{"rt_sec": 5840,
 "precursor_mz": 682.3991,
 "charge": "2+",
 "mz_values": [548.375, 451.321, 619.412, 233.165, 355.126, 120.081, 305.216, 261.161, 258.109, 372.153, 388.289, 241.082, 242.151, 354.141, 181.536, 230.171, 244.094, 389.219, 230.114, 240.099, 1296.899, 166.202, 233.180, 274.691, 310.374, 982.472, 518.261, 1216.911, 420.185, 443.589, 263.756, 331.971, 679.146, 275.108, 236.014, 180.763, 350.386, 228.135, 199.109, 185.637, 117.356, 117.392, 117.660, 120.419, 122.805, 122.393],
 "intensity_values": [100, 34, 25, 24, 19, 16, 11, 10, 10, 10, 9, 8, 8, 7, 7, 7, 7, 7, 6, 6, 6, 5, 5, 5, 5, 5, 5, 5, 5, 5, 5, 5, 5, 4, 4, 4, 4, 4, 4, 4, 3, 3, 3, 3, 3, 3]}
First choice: FLQENLAPK[TMTpro]
Confidence: 99%
PTMs: a TMTpro tag on K9 | Formula: C57[13C]7H103N13[15N]2O17 | Monoisotopic mass: 1362.7832 Da | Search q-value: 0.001 | Measured neutral mass: 1362.784 Da | Stretches of unproven order: F1-L2, N5-L6
Peak annotations:
mz,ion
451.321,y1 +K[TMTpro]
548.375,y2 +P
619.412,y3 +A
261.161,b2 +FL
389.219,b3 +Q
518.261,b4 +E
233.165,a2
228.135,int. NL
230.114,int. QE-CO
240.099,int. QE-H2O
242.151,int. LQ
244.094,int. EN
258.109,int. QE
354.141,int. QEN-H2O
372.153,int. QEN
120.081,immonium F
305.216,intact tag

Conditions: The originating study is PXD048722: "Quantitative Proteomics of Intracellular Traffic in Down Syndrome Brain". Material from Mus musculus was analysed. The protease used was trypsin. Instrument of acquisition: Orbitrap Fusion.